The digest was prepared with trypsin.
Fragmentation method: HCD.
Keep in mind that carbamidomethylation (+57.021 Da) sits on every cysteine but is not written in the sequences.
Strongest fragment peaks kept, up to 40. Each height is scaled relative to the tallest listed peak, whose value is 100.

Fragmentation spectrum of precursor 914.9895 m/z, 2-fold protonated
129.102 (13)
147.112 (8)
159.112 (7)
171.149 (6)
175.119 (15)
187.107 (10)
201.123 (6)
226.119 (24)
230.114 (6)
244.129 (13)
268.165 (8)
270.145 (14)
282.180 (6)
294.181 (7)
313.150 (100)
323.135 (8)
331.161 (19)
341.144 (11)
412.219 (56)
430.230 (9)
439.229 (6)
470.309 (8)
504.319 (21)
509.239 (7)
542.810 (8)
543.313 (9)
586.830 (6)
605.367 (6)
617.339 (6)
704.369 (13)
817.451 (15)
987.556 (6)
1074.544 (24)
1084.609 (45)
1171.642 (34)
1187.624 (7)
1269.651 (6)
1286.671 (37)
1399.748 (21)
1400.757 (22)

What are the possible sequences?
[Carbamyl]-SISVIDSPGILSGEKQR
Match confidence: very high, 99%

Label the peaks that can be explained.
  159.112 int. SV-CO
  175.119 y1
  187.107 int. SV
  201.123 int. IS
  226.119 b2-H2O
  244.129 b2
  268.165 int. PGI
  313.150 b3-H2O
  331.161 b3
  412.219 b4-H2O
  430.230 b4
  542.810 y10(2+)
  543.313 b5
  617.339 y5
  704.369 y6
  817.451 y7
  987.556 y9
  1084.609 y10
  1171.642 y11
  1286.671 y12
  1399.748 y13
  1400.757 y13 isotope

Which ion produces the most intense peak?
You are looking at b3-H2O at m/z 313.150, which corresponds to the first 3 residues (SIS), charge 1+ after loss of water.

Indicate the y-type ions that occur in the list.
y1, y5, y6, y7, y9, y10, y11, y12 and y13.